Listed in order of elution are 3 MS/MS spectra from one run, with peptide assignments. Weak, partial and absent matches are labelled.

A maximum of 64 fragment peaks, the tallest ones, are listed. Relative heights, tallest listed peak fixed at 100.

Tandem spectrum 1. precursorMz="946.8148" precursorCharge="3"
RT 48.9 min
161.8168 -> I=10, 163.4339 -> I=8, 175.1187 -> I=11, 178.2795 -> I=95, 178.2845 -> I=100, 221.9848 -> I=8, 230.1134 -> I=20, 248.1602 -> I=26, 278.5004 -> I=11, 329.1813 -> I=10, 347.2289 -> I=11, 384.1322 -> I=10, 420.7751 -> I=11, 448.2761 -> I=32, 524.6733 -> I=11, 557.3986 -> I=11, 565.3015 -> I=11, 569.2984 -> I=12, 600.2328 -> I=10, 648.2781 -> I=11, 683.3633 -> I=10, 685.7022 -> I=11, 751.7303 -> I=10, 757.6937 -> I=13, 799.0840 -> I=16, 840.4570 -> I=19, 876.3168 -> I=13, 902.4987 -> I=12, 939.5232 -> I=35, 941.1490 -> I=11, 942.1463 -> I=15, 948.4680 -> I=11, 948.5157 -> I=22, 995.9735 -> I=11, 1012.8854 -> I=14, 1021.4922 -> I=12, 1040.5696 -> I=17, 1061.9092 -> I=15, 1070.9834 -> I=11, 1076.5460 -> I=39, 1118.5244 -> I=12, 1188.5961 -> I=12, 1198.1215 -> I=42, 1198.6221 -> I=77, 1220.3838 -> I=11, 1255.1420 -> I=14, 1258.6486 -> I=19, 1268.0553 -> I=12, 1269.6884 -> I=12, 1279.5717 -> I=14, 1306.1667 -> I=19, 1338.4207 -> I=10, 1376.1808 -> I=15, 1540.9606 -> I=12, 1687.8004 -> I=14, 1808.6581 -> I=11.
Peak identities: -
ID: unassigned
Precursor neutral mass: 2837.423 Da

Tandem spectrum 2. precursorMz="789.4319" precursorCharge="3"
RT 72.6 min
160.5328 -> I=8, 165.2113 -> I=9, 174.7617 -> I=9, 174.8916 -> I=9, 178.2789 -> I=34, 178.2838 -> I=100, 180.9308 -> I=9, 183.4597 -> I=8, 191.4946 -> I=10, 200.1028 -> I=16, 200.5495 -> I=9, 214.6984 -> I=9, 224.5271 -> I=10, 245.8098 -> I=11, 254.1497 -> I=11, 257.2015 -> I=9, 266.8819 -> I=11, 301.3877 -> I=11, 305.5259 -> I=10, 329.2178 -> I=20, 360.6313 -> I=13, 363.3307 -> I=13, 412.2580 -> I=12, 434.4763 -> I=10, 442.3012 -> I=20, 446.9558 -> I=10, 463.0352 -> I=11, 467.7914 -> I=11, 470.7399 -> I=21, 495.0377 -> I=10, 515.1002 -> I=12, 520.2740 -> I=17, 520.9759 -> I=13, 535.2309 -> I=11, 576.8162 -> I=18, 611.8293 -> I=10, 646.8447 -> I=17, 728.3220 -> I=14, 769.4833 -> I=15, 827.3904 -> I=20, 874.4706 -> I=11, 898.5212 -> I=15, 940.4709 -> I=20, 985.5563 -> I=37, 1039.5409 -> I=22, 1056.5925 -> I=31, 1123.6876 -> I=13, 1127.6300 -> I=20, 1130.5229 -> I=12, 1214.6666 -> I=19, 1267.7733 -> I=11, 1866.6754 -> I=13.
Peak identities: -
ID: no confident match
Precursor neutral mass: 2365.274 Da

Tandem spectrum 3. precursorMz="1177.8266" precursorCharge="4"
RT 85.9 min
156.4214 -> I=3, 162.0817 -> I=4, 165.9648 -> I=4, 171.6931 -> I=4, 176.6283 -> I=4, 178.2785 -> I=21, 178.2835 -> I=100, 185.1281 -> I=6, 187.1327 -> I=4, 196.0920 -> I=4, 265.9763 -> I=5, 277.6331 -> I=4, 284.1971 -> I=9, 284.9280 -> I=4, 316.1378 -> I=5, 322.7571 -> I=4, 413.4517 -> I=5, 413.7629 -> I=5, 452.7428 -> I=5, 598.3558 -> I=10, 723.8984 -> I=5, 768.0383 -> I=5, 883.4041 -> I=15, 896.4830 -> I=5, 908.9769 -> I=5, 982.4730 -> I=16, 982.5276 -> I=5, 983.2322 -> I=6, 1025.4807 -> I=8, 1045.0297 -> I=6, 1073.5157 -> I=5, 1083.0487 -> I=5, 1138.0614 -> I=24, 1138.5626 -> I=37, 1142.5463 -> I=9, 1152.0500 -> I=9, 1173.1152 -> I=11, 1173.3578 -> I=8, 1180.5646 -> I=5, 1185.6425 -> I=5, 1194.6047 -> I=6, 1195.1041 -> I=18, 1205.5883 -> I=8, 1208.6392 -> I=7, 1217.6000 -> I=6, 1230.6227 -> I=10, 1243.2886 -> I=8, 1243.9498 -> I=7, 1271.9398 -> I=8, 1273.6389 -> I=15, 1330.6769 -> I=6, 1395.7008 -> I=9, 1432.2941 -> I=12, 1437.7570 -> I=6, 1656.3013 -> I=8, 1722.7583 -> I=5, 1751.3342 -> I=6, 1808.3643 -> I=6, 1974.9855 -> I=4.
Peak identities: -
ID: no confident match
Precursor neutral mass: 4707.277 Da

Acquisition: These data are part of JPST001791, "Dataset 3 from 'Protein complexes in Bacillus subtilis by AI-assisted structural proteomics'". Source organism: Bacillus subtilis subsp. subtilis str. 168. The sample: strain: 168; material: cells, soluble proteome; treatment: in-cell crosslinking with DSSO; extract: crosslinked peptides enriched by cation exchange and size exclusion chromatography. Proteolysis: trypsin. Acquisition instrument: Orbitrap Fusion Lumos.